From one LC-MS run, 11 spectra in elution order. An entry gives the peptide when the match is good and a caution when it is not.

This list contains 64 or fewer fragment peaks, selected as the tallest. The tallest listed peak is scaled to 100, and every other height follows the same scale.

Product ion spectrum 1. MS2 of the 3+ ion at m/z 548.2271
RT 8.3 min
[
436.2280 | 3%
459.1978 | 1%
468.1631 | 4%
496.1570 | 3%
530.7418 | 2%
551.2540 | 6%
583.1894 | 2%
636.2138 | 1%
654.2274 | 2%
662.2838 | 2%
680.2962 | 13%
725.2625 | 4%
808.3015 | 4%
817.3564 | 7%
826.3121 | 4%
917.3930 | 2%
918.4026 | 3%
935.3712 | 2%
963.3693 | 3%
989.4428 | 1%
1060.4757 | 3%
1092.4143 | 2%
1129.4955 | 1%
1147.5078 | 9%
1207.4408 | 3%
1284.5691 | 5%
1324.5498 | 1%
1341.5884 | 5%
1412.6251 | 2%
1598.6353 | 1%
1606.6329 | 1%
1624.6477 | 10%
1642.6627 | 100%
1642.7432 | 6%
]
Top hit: C[+39.9949]SAGHSAATHEDFNR (confidence 70%)
Ion assignments: 436.23 [y3] | 468.16 [a5] | 496.16 [b5] | 530.74 [y9²⁺] | 551.25 [y4] | 583.19 [b6] | 636.21 [b7-H2O] | 654.23 [b7] | 662.28 [y5-H2O] | 680.30 [y5] | 725.26 [b8] | 808.30 [b9-H2O] | 817.36 [y6] | 826.31 [b9] | 918.40 [y7] | 935.37 [a10] | 963.37 [b10] | 989.44 [y8] | 1060.48 [y9] | 1092.41 [b11] | 1129.50 [y10-H2O] | 1147.51 [y10] | 1207.44 [b12] | 1284.57 [y11] | 1324.55 [y12-NH3] | 1341.59 [y12] | 1412.63 [y13] | 1642.66 [precursor]

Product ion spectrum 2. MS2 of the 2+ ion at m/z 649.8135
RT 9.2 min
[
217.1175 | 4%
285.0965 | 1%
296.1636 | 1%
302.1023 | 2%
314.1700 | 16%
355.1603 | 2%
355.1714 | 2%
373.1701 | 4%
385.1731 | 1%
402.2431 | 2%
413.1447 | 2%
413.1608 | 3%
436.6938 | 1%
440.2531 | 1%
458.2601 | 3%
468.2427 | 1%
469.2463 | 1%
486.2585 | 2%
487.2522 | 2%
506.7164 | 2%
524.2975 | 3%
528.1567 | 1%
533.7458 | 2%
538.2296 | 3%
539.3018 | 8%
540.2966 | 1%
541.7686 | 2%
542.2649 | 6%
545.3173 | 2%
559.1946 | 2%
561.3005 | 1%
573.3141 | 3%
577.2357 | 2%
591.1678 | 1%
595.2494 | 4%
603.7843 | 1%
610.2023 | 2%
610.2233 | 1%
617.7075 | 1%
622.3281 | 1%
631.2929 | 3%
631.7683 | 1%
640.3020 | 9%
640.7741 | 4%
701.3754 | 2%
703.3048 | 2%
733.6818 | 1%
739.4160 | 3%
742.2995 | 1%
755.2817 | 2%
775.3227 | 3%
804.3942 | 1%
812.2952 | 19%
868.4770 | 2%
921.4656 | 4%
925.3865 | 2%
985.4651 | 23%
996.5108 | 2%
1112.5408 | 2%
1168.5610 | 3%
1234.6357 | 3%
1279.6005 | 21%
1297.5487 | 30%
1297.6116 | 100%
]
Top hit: EGDEQSIHLNR via the M+1 peak (confidence 60%)
Ion assignments: 402.24 [y3] | 539.30 [y4] | 559.19 [b5] | 640.30 [precursor-H2O²⁺] | 739.42 [y6] | 996.51 [y8] | 1168.56 [y10] | 1297.61 [precursor]

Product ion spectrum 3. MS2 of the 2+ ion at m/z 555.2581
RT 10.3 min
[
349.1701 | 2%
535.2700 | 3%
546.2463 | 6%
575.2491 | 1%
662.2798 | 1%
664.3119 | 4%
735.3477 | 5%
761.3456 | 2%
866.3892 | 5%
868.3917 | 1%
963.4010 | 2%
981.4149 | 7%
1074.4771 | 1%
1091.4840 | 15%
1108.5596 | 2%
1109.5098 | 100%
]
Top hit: KDMAESVSDK (confidence 99%)
Protein match: Uncharacterized protein (Amuc_0883, B2UQI1)
Species: Akkermansia muciniphila
Cleavage: one end was not made by the enzyme
Ion assignments: 349.17 [y3] | 535.27 [y5] | 575.25 [b5] | 662.28 [b6] | 664.31 [y6] | 735.35 [y7] | 761.35 [b7] | 866.39 [y8] | 963.40 [b9] | 981.41 [y9] | 1109.51 [precursor]

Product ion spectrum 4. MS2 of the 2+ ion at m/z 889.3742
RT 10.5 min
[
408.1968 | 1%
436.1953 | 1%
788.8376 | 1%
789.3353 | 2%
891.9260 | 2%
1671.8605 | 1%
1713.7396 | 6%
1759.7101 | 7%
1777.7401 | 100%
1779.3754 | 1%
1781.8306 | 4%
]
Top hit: NSPHTAEM[+15.9949]VSADEW[+31.9898]R (confidence 35%)
Ion assignments: 408.20 [a4] | 436.20 [b4] | 788.84 [y13²⁺] | 789.34 [y13²⁺+i] | 1777.74 [precursor]

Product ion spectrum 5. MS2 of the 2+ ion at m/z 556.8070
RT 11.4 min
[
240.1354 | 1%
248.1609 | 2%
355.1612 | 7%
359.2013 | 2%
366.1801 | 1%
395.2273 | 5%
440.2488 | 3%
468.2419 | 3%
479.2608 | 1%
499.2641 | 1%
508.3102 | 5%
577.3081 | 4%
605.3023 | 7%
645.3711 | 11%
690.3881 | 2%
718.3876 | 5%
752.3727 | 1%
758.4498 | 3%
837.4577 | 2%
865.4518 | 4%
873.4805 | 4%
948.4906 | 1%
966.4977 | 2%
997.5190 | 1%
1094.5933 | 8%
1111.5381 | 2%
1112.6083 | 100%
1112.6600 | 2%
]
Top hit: [-18.0106]-EKDIHLFTK (confidence 70%)
Ion assignments: 240.14 [b2] | 248.16 [y2] | 355.16 [b3] | 395.23 [y3] | 440.25 [a4] | 468.24 [b4] | 479.26 [int(DIHL)] | 499.26 [int(HLFT)] | 508.31 [y4] | 577.31 [a5] | 605.30 [b5] | 645.37 [y5] | 690.39 [a6] | 718.39 [b6] | 758.45 [y6] | 837.46 [a7] | 865.45 [b7] | 873.48 [y7] | 948.49 [b8-H2O] | 966.50 [b8] | 1112.61 [precursor]

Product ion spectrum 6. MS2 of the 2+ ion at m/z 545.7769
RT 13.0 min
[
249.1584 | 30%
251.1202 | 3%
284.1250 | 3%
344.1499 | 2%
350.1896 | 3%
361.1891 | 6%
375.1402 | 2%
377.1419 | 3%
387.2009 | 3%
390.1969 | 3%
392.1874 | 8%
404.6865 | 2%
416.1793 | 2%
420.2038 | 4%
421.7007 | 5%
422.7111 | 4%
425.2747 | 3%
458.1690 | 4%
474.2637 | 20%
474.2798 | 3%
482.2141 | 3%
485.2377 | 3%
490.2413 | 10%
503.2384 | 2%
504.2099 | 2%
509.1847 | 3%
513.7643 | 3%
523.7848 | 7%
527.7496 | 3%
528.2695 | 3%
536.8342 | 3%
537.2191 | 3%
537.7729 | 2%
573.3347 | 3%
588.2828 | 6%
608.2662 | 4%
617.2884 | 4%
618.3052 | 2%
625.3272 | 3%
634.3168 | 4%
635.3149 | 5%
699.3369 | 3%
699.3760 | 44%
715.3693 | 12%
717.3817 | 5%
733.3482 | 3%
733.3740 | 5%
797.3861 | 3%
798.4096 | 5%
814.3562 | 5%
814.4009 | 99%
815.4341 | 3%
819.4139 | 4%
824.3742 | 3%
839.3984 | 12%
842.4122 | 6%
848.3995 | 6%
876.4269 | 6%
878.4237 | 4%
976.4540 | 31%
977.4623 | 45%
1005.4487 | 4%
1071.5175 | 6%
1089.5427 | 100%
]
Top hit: LYDGS[-18.0106]VIADR (confidence 90%)
Protein match: Peptidase M42 family protein (Amuc_0867, B2UQG5)
Species: Akkermansia muciniphila
Ion assignments: 249.16 [a2] | 344.15 [y3-NH3] | 350.19 [y7²⁺] | 474.26 [y4] | 573.33 [y5] | 617.29 [b6] | 625.33 [y6-NH3] | 699.38 [y7] | 814.40 [y8] | 977.46 [y9]

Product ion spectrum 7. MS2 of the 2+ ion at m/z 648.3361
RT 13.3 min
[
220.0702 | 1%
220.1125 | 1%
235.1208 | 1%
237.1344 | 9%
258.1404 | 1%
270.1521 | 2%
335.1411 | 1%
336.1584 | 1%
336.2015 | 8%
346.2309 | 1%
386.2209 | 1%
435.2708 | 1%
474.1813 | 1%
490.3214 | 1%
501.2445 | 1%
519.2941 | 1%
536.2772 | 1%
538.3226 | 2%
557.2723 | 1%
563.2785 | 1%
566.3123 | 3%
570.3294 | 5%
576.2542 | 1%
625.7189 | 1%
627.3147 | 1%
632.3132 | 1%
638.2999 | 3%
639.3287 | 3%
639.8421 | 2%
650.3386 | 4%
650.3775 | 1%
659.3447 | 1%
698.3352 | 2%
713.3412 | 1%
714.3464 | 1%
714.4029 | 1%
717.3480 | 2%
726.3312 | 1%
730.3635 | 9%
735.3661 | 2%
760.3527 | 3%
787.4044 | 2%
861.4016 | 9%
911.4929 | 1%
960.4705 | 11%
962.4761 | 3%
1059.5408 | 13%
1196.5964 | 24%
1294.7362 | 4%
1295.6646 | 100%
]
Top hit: VHVVMC[+57.0215]GGPALR (confidence 99%)
Protein match: Uncharacterized protein (Amuc_1267, B2URK7)
Species: Akkermansia muciniphila
Cleavage: one end was not made by the enzyme
Ion assignments: 237.13 [b2] | 336.20 [b3] | 435.27 [b4] | 566.31 [b5] | 570.33 [y6] | 639.33 [precursor-H2O²⁺] | 713.34 [y7-NH3] | 726.33 [b6] | 730.36 [y7] | 861.40 [y8] | 960.47 [y9] | 1059.54 [y10] | 1196.60 [y11] | 1295.66 [precursor]

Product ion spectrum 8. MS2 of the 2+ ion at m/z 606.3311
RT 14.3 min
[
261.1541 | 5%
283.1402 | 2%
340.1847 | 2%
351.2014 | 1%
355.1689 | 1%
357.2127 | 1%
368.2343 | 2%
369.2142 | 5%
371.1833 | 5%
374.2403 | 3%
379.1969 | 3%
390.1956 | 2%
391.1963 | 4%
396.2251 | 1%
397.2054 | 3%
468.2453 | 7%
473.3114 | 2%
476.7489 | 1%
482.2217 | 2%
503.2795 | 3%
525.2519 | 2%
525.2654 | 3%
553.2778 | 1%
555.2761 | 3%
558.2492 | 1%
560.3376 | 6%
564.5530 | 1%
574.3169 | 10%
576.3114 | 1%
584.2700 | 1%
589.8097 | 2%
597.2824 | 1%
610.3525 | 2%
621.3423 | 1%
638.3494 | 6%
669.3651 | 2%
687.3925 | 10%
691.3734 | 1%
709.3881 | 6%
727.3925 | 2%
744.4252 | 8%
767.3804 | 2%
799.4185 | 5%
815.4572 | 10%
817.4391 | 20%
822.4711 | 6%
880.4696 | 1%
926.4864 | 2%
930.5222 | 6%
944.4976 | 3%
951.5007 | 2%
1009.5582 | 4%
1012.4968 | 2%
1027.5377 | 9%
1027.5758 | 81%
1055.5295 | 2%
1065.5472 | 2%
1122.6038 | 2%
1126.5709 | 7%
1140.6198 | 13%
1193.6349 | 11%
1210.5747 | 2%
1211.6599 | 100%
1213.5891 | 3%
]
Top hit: ALT[-18.0106]EAGIAIENK (confidence 85%)
Protein match: Glycine dehydrogenase (decarboxylating) (gcvP, B2UNH4)
Species: Akkermansia muciniphila
Ion assignments: 261.15 [y2] | 369.21 [a4] | 379.20 [b4-H2O] | 390.20 [y3] | 397.21 [b4] | 468.25 [b5] | 503.28 [y4] | 525.27 [b6] | 574.32 [y5] | 610.35 [a7] | 638.35 [b7] | 687.39 [y6] | 691.37 [b8-H2O] | 709.39 [b8] | 727.39 [y7-NH3] | 744.43 [y7] | 815.46 [y8] | 822.47 [b9] | 926.49 [y9-H2O] | 944.50 [y9] | 951.50 [b10] | 1027.54 [y10] | 1065.55 [b11] | 1122.60 [y11-H2O] | 1140.62 [y11] | 1211.66 [precursor]

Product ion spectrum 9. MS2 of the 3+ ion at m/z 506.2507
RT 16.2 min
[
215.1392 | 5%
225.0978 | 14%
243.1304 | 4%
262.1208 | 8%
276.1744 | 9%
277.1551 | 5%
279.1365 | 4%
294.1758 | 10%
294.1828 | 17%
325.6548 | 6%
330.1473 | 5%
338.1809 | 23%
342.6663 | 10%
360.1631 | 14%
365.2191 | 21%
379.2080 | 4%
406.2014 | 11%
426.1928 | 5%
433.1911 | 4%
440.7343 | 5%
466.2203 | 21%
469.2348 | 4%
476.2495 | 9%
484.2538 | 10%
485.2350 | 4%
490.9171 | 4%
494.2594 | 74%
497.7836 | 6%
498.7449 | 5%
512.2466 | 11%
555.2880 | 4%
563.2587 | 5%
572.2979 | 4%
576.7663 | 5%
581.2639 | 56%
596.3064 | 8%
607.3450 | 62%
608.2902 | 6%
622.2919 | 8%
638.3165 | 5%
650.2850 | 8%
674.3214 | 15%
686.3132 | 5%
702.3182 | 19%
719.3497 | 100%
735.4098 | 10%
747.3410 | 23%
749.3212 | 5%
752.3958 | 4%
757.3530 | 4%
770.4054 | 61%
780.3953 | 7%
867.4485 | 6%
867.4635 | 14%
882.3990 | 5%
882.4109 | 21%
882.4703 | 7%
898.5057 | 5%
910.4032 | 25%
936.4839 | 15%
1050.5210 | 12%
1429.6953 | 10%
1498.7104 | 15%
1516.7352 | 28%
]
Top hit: SHLENS[-18.0106]PYLEAFK (confidence 90%)
Protein match: Chaperone protein HtpG (htpG, B2UP42)
Species: Akkermansia muciniphila
Ion assignments: 225.10 [b2] | 277.16 [y2-NH3] | 294.18 [y2] | 338.18 [b3] | 365.22 [y3] | 476.25 [y4-H2O] | 494.26 [y4] | 512.25 [b9²⁺] | 563.26 [b5-H2O] | 576.77 [b10²⁺] | 581.26 [b5] | 607.35 [y5] | 622.29 [a6] | 638.32 [y11-NH3²⁺] | 650.29 [b6] | 719.35 [a7] | 747.34 [b7] | 752.40 [y6-H2O] | 770.41 [y6] | 867.46 [y7] | 882.41 [a8] | 910.40 [b8] | 936.48 [y8] | 1050.52 [y9] | 1429.70 [y12] | 1516.74 [precursor]

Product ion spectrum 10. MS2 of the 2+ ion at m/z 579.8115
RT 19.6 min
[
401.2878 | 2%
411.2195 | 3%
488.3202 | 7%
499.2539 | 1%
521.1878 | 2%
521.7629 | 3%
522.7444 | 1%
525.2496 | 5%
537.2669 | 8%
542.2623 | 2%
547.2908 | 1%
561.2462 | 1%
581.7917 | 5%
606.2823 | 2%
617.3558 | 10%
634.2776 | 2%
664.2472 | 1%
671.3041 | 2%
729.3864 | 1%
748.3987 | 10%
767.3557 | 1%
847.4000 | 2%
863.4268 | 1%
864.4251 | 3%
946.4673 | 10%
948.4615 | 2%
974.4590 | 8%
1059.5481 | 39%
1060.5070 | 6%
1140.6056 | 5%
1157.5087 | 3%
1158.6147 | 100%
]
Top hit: VLT[-18.0106]DMESLIR (confidence 90%)
Protein match: NADH-quinone oxidoreductase subunit D (nuoD, B2ULZ0)
Species: Akkermansia muciniphila
Ion assignments: 401.29 [y3] | 411.22 [b4] | 488.32 [y4] | 521.76 [y9-NH3²⁺] | 542.26 [b5] | 617.36 [y5] | 671.30 [b6] | 748.40 [y6] | 863.43 [y7] | 946.47 [y8] | 1059.55 [y9] | 1158.61 [precursor]

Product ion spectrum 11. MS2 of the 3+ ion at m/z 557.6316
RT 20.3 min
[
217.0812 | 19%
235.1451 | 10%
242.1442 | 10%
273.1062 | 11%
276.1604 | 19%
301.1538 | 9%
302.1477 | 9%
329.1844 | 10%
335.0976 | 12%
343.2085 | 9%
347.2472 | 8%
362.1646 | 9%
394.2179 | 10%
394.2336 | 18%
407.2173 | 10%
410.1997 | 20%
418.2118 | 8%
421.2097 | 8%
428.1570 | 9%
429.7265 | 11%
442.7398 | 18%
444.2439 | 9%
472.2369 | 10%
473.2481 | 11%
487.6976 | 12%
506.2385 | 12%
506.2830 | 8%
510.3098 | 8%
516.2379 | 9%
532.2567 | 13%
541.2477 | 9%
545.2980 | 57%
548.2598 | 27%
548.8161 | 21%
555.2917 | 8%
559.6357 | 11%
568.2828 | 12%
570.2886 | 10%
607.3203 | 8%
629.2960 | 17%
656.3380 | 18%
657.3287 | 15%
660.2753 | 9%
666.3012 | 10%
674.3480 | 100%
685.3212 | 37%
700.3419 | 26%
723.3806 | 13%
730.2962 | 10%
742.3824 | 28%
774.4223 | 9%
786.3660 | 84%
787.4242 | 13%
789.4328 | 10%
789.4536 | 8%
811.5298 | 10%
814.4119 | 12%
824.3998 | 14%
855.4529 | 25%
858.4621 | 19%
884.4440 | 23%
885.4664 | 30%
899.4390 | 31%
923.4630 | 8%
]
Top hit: NW[+31.9898]KPALAAIEQELR (confidence 35%)
Ion assignments: 394.22 [y6²⁺] | 407.22 [b7²⁺] | 429.73 [y7²⁺] | 442.74 [b8²⁺] | 541.25 [b4-NH3] | 545.30 [y4] | 555.29 [b10-NH3²⁺] | 629.30 [b5] | 656.34 [y5-H2O] | 657.33 [y5-NH3] | 674.35 [y5] | 742.38 [b6] | 787.42 [y6] | 858.46 [y7] | 884.44 [b8]

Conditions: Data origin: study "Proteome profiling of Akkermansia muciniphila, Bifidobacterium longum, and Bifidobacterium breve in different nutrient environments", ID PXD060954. The biological source of the sample is Akkermansia muciniphila ATCC BAA-835. Sample conditions: strain: ATCC BAA-835; treatment: monoculture; medium: BHI base medium; material: cell pellet; time: 24 h. Digested with trypsin. For these measurements the instrument was timsTOF Pro.